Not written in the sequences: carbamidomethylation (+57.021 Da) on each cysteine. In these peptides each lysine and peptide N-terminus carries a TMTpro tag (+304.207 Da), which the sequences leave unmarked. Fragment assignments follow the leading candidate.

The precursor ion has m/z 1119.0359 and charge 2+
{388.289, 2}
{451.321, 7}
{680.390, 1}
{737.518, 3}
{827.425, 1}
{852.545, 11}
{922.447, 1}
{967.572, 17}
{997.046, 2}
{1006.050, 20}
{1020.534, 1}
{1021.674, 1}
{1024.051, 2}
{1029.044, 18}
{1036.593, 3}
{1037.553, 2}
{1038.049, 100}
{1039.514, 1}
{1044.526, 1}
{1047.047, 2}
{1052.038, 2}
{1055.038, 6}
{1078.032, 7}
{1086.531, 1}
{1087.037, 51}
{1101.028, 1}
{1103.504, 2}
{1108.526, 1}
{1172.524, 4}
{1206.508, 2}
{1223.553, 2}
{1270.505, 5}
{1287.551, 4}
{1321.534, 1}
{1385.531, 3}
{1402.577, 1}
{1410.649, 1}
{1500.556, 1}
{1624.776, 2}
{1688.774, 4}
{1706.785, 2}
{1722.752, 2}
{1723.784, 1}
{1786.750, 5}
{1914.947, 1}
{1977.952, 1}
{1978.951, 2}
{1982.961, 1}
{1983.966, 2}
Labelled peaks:
y1 +K: 451.321
y3 +ND: 680.390
y4 +M(ox): 827.425
y6 +M(ox)E: 1103.504
y7 +S(ph): 1270.505
y8 +D: 1385.531
y9 +D: 1500.556
b1 +K: 737.518
b2 +D: 852.545
b3 +D: 967.572
b6 +S(ph)M(ox)E: 1410.649
b9 +M(ox)ND: 1786.750
y7-H3PO4: 1172.524
y7-CH4SO: 1206.508
y8-H3PO4: 1287.551
y8-CH4SO: 1321.534
y9-H3PO4: 1402.577
b4-H3PO4: 1036.593
b9-H3PO4: 1688.774
b9-CH4SO: 1722.752
precursor-CH4SO^2: 1087.037
Candidate: KDDS(ph)M(ox)EM(ox)NDK
ID confidence: near certain
Share of listed intensity explained: 41% | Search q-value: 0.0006 | Residues the ladder does not order: M5-E6, N8-D9

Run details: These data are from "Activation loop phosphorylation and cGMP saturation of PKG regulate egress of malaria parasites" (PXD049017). Organism: Plasmodium falciparum 3D7. Experimental condition: strain: 3D7; material: schizonts; treatment: compound 2 for 2 h then washout for 15 min; extract: phosphopeptides (SMOAC TiO2 and Fe-NTA), high pH reversed-phase fraction; tmt mix: PKG-GFP control, pkg T695A and pkg T695E lines (rapamycin treated), 3 biological x 2 technical replicates; fraction: 4. Digested with trypsin. Mass spectrometer Orbitrap Eclipse, fragmentation CID.